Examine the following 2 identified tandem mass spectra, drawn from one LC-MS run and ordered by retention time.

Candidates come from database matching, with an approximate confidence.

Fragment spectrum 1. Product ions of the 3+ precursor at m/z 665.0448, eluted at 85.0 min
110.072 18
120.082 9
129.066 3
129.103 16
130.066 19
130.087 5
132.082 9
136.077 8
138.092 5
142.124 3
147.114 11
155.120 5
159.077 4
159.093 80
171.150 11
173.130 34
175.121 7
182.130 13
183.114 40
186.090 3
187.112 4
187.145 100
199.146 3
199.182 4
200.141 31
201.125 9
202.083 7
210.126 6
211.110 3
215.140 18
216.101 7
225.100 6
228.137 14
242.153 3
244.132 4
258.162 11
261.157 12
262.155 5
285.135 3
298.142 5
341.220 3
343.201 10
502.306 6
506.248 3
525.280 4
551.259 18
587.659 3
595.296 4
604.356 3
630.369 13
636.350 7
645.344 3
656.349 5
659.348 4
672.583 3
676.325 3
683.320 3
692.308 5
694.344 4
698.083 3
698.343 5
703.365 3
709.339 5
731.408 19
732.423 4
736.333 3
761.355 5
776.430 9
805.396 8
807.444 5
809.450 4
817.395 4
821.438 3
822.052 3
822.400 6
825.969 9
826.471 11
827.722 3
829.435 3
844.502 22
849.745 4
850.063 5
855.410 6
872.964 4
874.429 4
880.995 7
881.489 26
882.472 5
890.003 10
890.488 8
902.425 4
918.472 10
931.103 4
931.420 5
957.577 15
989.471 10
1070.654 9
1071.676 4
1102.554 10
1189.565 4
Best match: TIQVE(+14.02)NSHLILTGAGALNK (highly likely, 85%)
Peak annotations:
147.114	y1 +K
261.157	y2 +N
502.306	y5 +GAL
630.369	y7 +GA
731.408	y8 +T
844.502	y9 +L
957.577	y10 +I
1070.654	y11 +L
604.356	y12(2+) +H
776.430	y15(2+) +E(+14.02)NS
825.969	y16(2+) +V
890.003	y17(2+) +Q
215.140	b2 +TI
343.201	b3 +Q
129.103	y1-H2O
130.087	y1-NH3
244.132	y2-NH3
826.471	y9-H2O
880.995	y17-H2O(2+)
881.489	y17-NH3(2+)
187.145	a2
186.090	GAG internal
242.153	GAL internal
341.220	IQV internal
110.072	imm. H

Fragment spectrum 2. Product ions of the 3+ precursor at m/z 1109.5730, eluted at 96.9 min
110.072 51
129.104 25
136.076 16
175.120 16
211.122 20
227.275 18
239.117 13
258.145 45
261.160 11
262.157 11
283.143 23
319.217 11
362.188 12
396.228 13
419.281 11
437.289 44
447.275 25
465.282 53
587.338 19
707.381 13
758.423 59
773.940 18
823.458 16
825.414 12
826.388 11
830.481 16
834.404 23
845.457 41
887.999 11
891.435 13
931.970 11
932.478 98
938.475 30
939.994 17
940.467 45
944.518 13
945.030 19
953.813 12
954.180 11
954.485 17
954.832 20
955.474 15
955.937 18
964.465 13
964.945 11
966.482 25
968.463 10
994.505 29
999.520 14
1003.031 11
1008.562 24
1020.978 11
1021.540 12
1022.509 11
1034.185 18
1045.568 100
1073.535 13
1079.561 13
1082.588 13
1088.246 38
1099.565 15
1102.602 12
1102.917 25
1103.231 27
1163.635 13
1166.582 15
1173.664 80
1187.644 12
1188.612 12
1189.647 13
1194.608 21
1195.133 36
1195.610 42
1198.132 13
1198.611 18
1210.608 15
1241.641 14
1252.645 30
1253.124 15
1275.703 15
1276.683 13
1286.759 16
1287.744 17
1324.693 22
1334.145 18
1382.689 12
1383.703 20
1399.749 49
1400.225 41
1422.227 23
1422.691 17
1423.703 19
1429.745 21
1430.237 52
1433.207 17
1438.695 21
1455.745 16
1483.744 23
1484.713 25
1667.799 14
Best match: IITHPNFN(+0.98)GNTLDNDIM(+15.99)LIKLSSPATLNSR (almost certain, 98%)
Peak annotations:
175.120	y1 +R
262.157	y2 +S
758.423	y7
845.457	y8 +S
932.478	y9 +S
1045.568	y10 +L
1173.664	y11 +K
587.338	y11(2+)
1286.759	y12 +I
773.940	y14(2+) +M(+15.99)L
830.481	y15(2+) +I
887.999	y16(2+) +D
945.030	y17(2+) +N
1195.133	y22(2+)
1252.645	y23(2+) +N(+0.98)
465.282	b4
823.458	b7 +PNF
938.475	b8 +N(+0.98)
1210.608	b11 +GNT
1438.695	b13 +LD
1667.799	b15 +ND
834.404	b15(2+)
964.465	b17(2+) +IM(+15.99)
1020.978	b18(2+) +L
1198.132	b21(2+) +IKL
1241.641	b22(2+) +S
1422.691	y26-H2O(2+)
447.275	b4-H2O
955.937	b17-NH3(2+)
1324.693	b24-H2O(2+)
437.289	a4
1088.246	prec-CH4SO(3+)
110.072	imm. H

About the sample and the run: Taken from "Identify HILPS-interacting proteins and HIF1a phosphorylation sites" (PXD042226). The biological source of the sample is Homo sapiens. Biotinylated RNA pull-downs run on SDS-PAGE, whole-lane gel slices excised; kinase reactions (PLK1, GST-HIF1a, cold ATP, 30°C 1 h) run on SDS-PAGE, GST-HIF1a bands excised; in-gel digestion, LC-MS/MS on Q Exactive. Recorded for this sample: material: RNA pull-down eluate; treatment: bait: biotinylated sense HILPS RNA. The digesting enzyme was trypsin. MS instrument: Q Exactive | fragmentation: HCD.